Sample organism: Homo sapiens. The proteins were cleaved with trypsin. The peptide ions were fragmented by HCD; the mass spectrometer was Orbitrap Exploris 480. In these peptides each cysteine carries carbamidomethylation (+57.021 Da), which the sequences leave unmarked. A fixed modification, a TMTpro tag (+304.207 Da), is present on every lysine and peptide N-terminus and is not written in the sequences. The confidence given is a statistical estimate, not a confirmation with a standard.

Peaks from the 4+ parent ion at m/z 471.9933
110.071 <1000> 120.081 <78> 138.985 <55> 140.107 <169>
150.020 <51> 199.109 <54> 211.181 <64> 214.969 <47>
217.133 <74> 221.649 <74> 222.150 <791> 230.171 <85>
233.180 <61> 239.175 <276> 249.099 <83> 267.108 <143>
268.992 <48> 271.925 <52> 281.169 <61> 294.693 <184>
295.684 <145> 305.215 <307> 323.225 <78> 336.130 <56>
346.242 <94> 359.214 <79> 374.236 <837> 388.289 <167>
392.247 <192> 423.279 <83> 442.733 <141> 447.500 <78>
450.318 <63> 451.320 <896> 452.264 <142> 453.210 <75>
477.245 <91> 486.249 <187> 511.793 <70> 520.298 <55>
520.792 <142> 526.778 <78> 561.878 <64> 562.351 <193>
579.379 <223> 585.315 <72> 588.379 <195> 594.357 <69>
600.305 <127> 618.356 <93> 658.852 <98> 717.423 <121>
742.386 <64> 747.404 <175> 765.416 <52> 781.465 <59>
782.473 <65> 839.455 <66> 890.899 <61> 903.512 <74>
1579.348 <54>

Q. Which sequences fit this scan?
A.
* S(ph)PFEHSVEHK - 99%

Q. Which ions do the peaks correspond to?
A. immonium H (110.07) | immonium F (120.08) | internal EH-H2O (249.10) | internal EH (267.11) | y(2)²⁺ (294.69) | cleaved tag (305.22) | y(3)²⁺ (359.21) | b(5)-H3PO4²⁺ (442.73) | precursor-H3PO4⁴⁺ (447.50) | y(1) (451.32) | y(5)²⁺ (452.26) | internal EHSV (453.21) | b(6)-H3PO4²⁺ (486.25) | y(6)-H2O²⁺ (511.79) | y(6)²⁺ (520.79) | y(7)²⁺ (585.32) | y(2) (588.38) | b(8)-H3PO4²⁺ (600.31) | b(3)-H3PO4 (618.36) | y(8)²⁺ (658.85) | y(3) (717.42) | b(4)-H3PO4 (747.40)

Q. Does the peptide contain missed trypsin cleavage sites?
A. It has none.

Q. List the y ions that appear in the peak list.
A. y1, y2, y3, y5, y6, y7 and y8.